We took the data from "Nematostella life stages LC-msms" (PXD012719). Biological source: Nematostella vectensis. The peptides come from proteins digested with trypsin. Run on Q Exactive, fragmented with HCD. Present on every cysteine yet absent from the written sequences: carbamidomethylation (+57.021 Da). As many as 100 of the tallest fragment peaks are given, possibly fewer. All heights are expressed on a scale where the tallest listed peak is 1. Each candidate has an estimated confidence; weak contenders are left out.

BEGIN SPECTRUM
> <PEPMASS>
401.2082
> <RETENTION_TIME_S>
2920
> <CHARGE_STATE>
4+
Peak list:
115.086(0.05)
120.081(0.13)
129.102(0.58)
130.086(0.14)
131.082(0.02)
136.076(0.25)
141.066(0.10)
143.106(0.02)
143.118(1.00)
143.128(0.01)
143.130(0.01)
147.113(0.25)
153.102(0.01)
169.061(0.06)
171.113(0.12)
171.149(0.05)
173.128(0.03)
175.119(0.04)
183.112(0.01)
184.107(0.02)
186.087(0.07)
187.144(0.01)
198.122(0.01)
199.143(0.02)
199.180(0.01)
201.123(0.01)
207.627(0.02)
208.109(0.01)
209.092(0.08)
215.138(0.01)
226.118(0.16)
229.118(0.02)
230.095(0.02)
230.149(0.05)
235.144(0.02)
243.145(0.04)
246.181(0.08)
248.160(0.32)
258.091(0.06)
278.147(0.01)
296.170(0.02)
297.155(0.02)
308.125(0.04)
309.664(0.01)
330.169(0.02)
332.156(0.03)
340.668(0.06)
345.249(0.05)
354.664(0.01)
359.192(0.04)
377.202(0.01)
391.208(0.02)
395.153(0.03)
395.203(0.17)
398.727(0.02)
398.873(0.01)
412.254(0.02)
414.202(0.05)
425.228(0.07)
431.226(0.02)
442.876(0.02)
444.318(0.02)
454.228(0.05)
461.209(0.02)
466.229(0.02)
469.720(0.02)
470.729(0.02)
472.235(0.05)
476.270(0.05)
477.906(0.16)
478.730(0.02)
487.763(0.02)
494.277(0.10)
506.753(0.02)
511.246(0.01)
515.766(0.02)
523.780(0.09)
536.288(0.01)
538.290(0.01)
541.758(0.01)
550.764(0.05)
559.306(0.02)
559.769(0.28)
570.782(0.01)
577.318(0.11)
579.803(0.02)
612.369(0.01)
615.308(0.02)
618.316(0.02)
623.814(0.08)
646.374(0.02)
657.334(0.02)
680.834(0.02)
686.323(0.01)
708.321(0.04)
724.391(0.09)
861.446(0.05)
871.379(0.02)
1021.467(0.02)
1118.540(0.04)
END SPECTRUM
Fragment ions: 147.113 (y1 +K); 248.160 (y2 +T); 377.202 (y3 +E); 476.270 (y4 +V); 577.318 (y5 +T); 724.391 (y6 +F); 861.446 (y7 +H); 431.226 (y7^2); 1021.467 (y8 +C); 511.246 (y8^2); 1118.540 (y9 +P); 559.769 (y9^2); 623.814 (y10^2 +K); 680.834 (y11^2 +N); 454.228 (y11^3); 477.906 (y12^3 +A); 171.113 (b2 +GI); 129.102 (y1-H2O); 130.086 (y1-NH3); 230.149 (y2-H2O); 359.192 (y3-H2O); 559.306 (y5-H2O); 550.764 (y9-H2O^2); 615.308 (y10-NH3^2); 153.102 (b2-H2O); 143.118 (a2); 173.128 (int(TV-CO)); 183.112 (int(TV-H2O)); 186.087 (int(AN)); 201.123 (int(TV)); 229.118 (int(VE)); 230.095 (int(PC-CO)); 243.145 (int(NK)); 258.091 (int(PC)); 120.081 (F immonium)
Candidates:
1) GIANKPCHFTVETK (firm)
Calculated mass: 1600.8032 Da | Precursor mass error: +0.3 ppm | Cleavages seen: 12 of 13 | Species: Nematostella vectensis | Residues the ladder does not order: G1-I2